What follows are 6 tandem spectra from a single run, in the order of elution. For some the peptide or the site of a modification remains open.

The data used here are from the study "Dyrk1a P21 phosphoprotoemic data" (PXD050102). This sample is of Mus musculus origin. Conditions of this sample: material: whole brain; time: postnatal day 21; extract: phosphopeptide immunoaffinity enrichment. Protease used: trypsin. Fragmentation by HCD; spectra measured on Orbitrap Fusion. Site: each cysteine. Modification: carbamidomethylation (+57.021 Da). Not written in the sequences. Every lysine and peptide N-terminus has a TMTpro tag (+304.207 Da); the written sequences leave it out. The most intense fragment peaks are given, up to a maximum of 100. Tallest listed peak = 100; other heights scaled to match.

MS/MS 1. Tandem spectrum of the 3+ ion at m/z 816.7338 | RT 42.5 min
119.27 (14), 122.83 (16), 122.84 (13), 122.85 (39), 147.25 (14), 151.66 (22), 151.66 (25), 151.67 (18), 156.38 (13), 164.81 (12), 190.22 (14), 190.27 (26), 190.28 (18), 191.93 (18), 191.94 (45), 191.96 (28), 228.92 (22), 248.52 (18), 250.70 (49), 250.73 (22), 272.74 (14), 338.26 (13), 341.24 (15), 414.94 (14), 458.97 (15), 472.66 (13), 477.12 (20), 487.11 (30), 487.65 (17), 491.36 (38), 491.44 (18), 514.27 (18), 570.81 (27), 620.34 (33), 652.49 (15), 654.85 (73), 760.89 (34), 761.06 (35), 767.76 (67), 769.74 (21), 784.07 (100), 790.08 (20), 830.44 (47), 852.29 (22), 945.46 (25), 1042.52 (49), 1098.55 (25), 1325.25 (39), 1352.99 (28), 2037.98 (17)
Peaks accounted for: 830.44 [y_8+]; 945.46 [y_9+]; 1042.52 [y_10+]; 514.27 [b_7++]; 570.81 [b_8++]; 620.34 [b_9++]; 654.85 [b_10-H3PO4++]; 760.89 [b_12-H3PO4++]; 784.07 [parent-H3PO4+++]
Putative IDs:
#1 HRDGGEALVS[+79.9663]PDGTVTEAPR, probability 90%
Mass error: +1.2 ppm
Bonds covered: 6 of 19
Protein: Putative adenosylhomocysteinase 3 (Ahcyl2, Q68FL4)
Residues: 100-119
Protein's organism: Mus musculus
Measured neutral mass: 2447.180 Da

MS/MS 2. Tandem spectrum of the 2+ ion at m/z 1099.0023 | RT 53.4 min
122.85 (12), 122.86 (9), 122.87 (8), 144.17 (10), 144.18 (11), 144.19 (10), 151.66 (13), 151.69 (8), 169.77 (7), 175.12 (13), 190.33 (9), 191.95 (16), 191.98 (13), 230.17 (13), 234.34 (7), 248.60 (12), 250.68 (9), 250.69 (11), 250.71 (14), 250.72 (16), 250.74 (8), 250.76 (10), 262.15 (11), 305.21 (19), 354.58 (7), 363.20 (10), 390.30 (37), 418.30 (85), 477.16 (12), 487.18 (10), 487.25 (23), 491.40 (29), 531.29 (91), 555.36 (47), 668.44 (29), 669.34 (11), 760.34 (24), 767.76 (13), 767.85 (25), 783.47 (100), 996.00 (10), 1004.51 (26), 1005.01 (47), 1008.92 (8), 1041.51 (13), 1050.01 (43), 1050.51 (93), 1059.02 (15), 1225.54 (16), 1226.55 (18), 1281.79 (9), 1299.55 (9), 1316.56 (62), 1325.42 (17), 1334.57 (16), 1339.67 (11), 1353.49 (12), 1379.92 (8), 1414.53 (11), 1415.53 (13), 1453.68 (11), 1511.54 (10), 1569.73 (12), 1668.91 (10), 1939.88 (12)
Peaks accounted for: 175.12 [y_1+]; 262.15 [y_2+]; 363.20 [y_3+]; 531.29 [y_5+]; 487.18 [y_8++]; 1414.53 [y_12+]; 418.30 [b_1+]; 555.36 [b_2+]; 668.44 [b_3+]; 783.47 [b_4+]; 1339.67 [b_9+]; 760.34 [y_7-H3PO4+]; 1316.56 [y_12-H3PO4+]; 1511.54 [y_13-H2O+]; 390.30 [a_1+]; 1050.01 [parent-H3PO4++]; 305.21 [whole tag]; 1050.51 [parent-H3PO4++ isotope]; 1415.53 [y_12+ isotope]
Putative IDs:
#1 IHIDPESQDCS[+79.9663]PATSR, probability 99%
Mass error: +2.6 ppm
Bonds covered: 10 of 15
Protein: PDZ and LIM domain protein 4 (Pdlim4, P70271)
Residues: 101-116
Protein's organism: Mus musculus
Measured neutral mass: 2195.990 Da

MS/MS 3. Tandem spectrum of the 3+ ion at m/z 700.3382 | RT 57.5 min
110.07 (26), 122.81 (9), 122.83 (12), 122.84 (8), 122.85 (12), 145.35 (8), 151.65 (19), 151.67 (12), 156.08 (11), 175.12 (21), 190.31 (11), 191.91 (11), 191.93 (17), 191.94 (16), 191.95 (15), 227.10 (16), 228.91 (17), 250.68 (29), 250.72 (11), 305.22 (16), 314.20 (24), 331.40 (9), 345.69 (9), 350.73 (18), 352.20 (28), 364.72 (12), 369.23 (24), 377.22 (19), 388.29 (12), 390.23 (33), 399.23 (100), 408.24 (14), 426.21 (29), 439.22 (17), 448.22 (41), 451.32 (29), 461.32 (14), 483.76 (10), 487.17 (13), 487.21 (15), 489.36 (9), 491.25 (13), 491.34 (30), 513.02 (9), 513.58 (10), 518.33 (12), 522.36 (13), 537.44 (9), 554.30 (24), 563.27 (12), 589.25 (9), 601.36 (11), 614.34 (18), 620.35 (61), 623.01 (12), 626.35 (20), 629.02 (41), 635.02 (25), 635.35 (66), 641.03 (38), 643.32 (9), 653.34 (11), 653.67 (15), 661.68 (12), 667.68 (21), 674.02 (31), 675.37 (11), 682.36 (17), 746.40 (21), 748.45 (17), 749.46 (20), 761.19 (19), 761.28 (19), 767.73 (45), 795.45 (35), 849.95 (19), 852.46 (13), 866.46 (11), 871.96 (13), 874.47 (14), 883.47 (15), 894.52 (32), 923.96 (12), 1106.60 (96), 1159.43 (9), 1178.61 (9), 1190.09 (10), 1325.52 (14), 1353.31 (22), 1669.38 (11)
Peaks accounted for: 175.12 [y_1+]; 369.23 [y_3+]; 554.30 [y_5+]; 682.36 [y_6+]; 795.45 [y_7+]; 894.52 [y_8+]; 1106.60 [y_10+]; 461.32 [b_1+]; 352.20 [y_3-NH3+]; 314.20 [b_3-H3PO4++]; 364.72 [b_4-H3PO4++]; 448.22 [b_5-H3PO4++]; 667.68 [parent-H3PO4+++]; 305.22 [whole tag]
Putative IDs:
#1 RPS[+79.9663]TS[+79.9663]PDVLQGQPPR, probability 90%
#2 RPST[+79.9663]S[+79.9663]PDVLQGQPPR, probability 5%
The peaks do not settle the modification site.
Mass error: -0.3 ppm
Bonds covered: 8 of 14
Protein: Ubiquitin-conjugating enzyme E2 J1 (Ube2j1, Q9JJZ4)
Residues: 264-278
Protein's organism: Mus musculus
Measured neutral mass: 2097.993 Da

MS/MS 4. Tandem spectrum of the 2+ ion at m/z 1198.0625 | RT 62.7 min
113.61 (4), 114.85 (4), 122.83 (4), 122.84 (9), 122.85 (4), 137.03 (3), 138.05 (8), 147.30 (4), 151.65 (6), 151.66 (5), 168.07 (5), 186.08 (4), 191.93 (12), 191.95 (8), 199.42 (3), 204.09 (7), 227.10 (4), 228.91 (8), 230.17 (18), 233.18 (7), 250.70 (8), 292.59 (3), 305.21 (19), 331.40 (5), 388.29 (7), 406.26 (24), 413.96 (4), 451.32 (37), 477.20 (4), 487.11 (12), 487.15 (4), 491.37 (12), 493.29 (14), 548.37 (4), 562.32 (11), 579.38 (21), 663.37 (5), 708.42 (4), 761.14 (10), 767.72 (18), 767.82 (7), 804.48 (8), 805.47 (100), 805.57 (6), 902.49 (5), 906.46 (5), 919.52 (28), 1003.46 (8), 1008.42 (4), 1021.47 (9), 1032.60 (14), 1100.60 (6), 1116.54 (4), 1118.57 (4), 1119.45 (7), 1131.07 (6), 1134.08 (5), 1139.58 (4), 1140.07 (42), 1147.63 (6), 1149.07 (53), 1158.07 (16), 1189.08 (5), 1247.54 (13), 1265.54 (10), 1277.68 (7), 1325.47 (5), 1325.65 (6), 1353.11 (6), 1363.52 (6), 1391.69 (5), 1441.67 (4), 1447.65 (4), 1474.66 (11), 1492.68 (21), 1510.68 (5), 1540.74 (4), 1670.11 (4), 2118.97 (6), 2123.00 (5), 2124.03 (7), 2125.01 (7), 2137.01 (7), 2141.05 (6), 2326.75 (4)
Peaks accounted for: 451.32 [y_1+]; 579.38 [y_2+]; 708.42 [y_3+]; 805.47 [y_4+]; 919.52 [y_5+]; 1032.60 [y_6+]; 1147.63 [y_7+]; 1391.69 [y_9+]; 406.26 [b_1+]; 493.29 [b_2+]; 1119.45 [b_7+]; 1363.52 [b_9+]; 902.49 [y_5-NH3+]; 562.32 [b_3-H3PO4+]; 663.37 [b_4-H3PO4+]; 906.46 [b_6-H3PO4+]; 1021.47 [b_7-H3PO4+]; 1265.54 [b_9-H3PO4+]; 1492.68 [b_11-H3PO4+]; 1149.07 [parent-H3PO4++]; 227.10 [internal-PE]; 305.21 [whole tag]
Putative IDs:
#1 TSS[+79.9663]TNEDEDLNPEQK, probability 75%
#2 TSST[+79.9663]NEDEDLNPEQK, probability 25%
The peaks do not settle the modification site.
Protein: Transcription factor 12 (Tcf12, Q61286)
Residues: 581-595
Protein's organism: Mus musculus
Measured neutral mass: 2394.110 Da

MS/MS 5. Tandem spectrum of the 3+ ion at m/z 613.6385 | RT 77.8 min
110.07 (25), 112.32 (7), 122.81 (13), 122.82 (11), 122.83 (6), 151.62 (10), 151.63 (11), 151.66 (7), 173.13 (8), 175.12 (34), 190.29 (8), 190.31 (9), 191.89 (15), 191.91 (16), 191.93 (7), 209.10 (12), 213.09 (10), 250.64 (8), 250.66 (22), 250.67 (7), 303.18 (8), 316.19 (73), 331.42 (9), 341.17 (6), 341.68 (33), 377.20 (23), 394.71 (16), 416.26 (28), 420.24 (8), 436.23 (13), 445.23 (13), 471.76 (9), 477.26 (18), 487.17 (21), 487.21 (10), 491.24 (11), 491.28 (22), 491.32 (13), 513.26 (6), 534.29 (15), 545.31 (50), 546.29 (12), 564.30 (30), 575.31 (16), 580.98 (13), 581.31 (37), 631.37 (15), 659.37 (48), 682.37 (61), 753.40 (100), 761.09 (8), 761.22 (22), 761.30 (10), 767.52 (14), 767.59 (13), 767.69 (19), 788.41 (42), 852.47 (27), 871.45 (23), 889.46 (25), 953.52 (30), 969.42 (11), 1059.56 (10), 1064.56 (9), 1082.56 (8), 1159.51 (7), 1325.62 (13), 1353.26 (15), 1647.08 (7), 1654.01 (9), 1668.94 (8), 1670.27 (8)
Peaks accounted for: 175.12 [y_1+]; 303.18 [y_2+]; 416.26 [y_3+]; 545.31 [y_4+]; 682.37 [y_5+]; 341.68 [y_5++]; 753.40 [y_6+]; 377.20 [y_6++]; 852.47 [y_7+]; 953.52 [y_8+]; 1082.56 [y_9+]; 420.24 [b_1+]; 477.26 [b_2+]; 1064.56 [y_9-H2O+]; 546.29 [b_3-H3PO4+]; 659.37 [b_4-H3PO4+]; 788.41 [b_5-H3PO4+]; 889.46 [b_6-H3PO4+]; 969.42 [b_6-H2O+]; 1059.56 [b_8-H3PO4+]; 580.98 [parent-H3PO4+++]; 209.10 [internal-AH]; 110.07 [immonium H]
Putative IDs:
#1 DGS[+79.9663]LETVAHELQR, probability 99%
Mass error: +2.2 ppm
Bonds covered: 11 of 12
Protein: DBF4-type zinc finger-containing protein 2 homolog (Zdbf2, Q5SS00)
Residues: 618-630
Protein's organism: Mus musculus
Measured neutral mass: 1837.894 Da

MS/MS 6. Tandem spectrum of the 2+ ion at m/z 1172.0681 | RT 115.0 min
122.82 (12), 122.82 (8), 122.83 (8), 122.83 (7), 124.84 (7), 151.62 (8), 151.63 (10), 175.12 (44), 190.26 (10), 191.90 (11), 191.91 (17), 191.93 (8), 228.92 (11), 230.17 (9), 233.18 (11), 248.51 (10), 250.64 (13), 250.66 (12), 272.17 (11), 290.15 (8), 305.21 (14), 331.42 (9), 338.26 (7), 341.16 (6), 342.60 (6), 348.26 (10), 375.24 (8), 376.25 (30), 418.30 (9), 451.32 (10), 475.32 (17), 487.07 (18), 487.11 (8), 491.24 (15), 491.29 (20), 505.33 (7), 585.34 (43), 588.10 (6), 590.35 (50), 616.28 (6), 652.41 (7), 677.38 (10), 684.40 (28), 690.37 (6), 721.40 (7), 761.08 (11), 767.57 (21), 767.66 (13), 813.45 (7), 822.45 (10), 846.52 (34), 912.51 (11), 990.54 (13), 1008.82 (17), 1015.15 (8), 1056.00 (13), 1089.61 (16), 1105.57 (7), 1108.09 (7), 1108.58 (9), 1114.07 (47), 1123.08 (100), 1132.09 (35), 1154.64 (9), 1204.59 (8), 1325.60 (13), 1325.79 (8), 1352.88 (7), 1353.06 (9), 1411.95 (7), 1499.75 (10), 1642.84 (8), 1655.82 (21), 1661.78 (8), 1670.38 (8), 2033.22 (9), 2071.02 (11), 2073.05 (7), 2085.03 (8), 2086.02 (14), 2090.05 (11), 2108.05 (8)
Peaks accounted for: 175.12 [y_1+]; 290.15 [y_2+]; 585.34 [y_5+]; 684.40 [y_6+]; 813.45 [y_7+]; 912.51 [y_8+]; 1154.64 [y_10+]; 1499.75 [y_13+]; 376.25 [b_1+]; 475.32 [b_2+]; 590.35 [b_3+]; 677.38 [b_4+]; 1655.82 [y_15-H3PO4+]; 1204.59 [b_9-H3PO4+]; 2071.02 [b_17-H3PO4+]; 348.26 [a_1+]; 1123.08 [parent-H3PO4++]; 305.21 [whole tag]
Putative IDs:
#1 AVDSS[+79.9663]SEEIEVEVPVVDR, probability 90%
#2 AVDSSS[+79.9663]EEIEVEVPVVDR, probability 5%
The peaks do not settle the modification site.
Mass error: +0.1 ppm
Bonds covered: 12 of 17
Protein: Soluble lamin-associated protein of 75 kDa (Fam169a, Q5XG69)
Residues: 627-644
Protein's organism: Mus musculus
Measured neutral mass: 2342.122 Da